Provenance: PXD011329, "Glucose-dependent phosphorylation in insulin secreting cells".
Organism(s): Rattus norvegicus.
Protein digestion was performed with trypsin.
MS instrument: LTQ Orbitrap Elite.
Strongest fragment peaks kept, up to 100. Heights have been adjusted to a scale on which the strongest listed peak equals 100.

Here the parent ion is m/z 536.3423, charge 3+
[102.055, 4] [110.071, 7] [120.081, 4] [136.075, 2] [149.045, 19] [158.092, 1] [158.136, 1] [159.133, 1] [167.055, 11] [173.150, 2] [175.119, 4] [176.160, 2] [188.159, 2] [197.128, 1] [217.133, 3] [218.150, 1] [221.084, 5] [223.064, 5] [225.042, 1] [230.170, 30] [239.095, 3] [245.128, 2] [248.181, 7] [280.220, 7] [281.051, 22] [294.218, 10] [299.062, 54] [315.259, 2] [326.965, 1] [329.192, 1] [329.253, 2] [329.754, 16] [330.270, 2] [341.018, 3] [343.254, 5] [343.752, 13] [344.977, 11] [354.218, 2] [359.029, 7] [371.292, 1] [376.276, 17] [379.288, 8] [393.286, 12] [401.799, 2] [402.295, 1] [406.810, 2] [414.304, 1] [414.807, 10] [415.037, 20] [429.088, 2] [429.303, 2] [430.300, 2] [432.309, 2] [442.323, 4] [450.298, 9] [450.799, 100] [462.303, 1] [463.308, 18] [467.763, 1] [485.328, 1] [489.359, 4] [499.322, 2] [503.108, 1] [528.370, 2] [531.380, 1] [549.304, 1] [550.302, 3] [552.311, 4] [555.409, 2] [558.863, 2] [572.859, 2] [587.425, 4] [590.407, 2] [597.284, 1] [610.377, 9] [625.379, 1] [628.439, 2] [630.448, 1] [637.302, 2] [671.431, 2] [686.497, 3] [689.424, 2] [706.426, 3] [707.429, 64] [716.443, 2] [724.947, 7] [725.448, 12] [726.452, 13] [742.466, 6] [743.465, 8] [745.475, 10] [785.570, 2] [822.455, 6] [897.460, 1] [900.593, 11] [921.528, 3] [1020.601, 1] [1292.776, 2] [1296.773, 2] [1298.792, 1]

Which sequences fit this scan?
(tmt)-K(tmt)VVDPFSK(tmt), probability 0.99

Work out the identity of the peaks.
imm(F) 120.081; int PF-CO 217.133; whole tag 230.170; int PF 245.128; b1++ 294.218; b2++ 343.752; y4++ 354.218; y1+ 376.276; b3++ 393.286; b4++ 450.799; y2+ 463.308; b5++ 499.322; b6++ 572.859; b1+ 587.425; y3+ 610.377; b2+ 686.497; y4-H2O+ 689.424; y4+ 707.429; b3+ 785.570; y5+ 822.455; b4+ 900.593; y6+ 921.528; y7+ 1020.601

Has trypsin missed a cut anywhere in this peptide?
No cut occurred after K1, so the count is 1.

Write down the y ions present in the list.
y1, y2, y3, y4, y5, y6 and y7.

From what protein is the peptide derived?
Small ribosomal subunit protein eS1 (Rps3a, P49242), residues 20 to 27; the same sequence is also encoded elsewhere (other genes: 3).